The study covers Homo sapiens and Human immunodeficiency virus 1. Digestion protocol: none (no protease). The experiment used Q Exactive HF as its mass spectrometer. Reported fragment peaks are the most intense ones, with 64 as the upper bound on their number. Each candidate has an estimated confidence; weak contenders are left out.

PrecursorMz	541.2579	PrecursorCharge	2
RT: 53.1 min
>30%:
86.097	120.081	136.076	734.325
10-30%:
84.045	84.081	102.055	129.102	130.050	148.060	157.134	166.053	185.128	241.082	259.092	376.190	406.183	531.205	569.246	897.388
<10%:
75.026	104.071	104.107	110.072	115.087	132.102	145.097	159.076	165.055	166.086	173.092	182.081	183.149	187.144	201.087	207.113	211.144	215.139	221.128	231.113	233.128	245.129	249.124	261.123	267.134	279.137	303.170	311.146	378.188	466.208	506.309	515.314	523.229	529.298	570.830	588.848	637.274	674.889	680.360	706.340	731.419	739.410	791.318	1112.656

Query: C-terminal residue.
Phenylalanine [F].

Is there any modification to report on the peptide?
The answer is no.

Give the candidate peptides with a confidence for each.
LAYPNGHYF
Reliability: 99%

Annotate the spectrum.
86.097 L/I immonium, 110.072 H immonium, 120.081 F immonium, 136.076 Y immonium, 157.134 a2, 166.086 y1, 185.128 b2, 233.128 internal YP-28, 261.123 internal YP, 406.183 internal PNGH, 466.208 y3, 523.229 y4, 569.246 internal PNGHY, 637.274 y5, 734.325 y6, 897.388 y7

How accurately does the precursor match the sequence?
That is an error of -1.5 ppm, since the calculated m/z is 541.2587.

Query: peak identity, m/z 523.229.
m/z 523.229: y4, the last 4 residues (GHYF), charge 1+.

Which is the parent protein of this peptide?
Protein FAM222B (FAM222B, Q8WU58, Homo sapiens), residues 442 to 450.